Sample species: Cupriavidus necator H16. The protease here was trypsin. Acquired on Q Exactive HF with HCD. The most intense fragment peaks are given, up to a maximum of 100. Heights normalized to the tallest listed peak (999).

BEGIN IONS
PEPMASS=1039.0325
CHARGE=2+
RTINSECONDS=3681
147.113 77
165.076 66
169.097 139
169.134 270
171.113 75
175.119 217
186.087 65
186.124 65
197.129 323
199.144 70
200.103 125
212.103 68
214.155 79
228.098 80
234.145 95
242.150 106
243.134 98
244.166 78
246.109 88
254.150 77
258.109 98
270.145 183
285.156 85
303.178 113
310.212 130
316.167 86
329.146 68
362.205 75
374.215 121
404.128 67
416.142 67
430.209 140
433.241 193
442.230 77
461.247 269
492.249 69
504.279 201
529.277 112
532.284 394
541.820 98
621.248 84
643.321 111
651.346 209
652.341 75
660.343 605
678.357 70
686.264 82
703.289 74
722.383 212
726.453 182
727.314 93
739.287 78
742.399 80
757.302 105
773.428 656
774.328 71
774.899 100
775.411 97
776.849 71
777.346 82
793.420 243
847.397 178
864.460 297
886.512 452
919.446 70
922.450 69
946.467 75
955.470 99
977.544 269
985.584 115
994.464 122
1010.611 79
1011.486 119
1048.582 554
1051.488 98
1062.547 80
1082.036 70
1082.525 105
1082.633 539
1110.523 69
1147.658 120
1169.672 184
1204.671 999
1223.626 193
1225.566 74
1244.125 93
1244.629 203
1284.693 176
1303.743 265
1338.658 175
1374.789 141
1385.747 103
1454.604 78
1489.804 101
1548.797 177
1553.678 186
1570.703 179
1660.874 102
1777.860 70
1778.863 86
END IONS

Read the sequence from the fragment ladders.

The precursor ion at m/z 1039.0325 carries charge 2+, so its neutral mass is 2076.050 Da.

With water plus a proton (19.018) as the starting point, the y ladder from the C-terminus reads:
y1 147.113: +128.095 = K
y2 234.145: +87.032 = S
y3 362.205: +128.060 = Q
y4 433.241: +71.036 = A
y5 504.279: +71.038 = A
y6 651.346: +147.067 = F
y7 722.383: +71.037 = A
y8 793.420: +71.037 = A
y9 864.460: +71.040 = A
y10 977.544: +113.084 = L/I
y11 1048.582: +71.038 = A
y12 1147.658: +99.076 = V
y13 1204.671: +57.013 = G
y14 1303.743: +99.072 = V
y15 1374.789: +71.046 = A
y16 1489.804: +115.015 = D
y18 1660.874: +171.070 = a mass that would fit G + N
From the last y ion to the whole peptide (MH+): 416.18 = an unread stretch

Reading from the N-terminal end, the b series starts at a proton (1.007):
b? 703.289: +702.282 = an unread stretch
b? 774.328: +71.039 = A

These singly charged ions give only part of the sequence: {416.18}{171.070}DAVGVALAAAFAAQSK. L = Leu or Ile.

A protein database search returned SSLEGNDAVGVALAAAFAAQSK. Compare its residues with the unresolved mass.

416.18 = SSLE (calculated 416.191)
171.070 = GN (calculated 171.064)
Total: 2076.049 Da calculated, 2076.050 Da from the precursor.

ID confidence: 99%
Peak assignments:
ion	m/z
y13	1204.67
y11	1048.58
y9	864.46
y10	977.54
y14	1303.74
y8	793.42
y7	722.38
y6	651.35
y5	504.28
y4	433.24
b3-18	270.15
b15-17	1338.66
y15	1374.79
y12	1147.66
b11-18	1011.49
b12-18	1082.53
b8-17	757.30
y18	1660.87
y16	1489.80
y8-18	775.41
y2	234.15
b7-17	686.26
y1	147.11
y3	362.21
b7	703.29
b8	774.33
internal EGND	416.14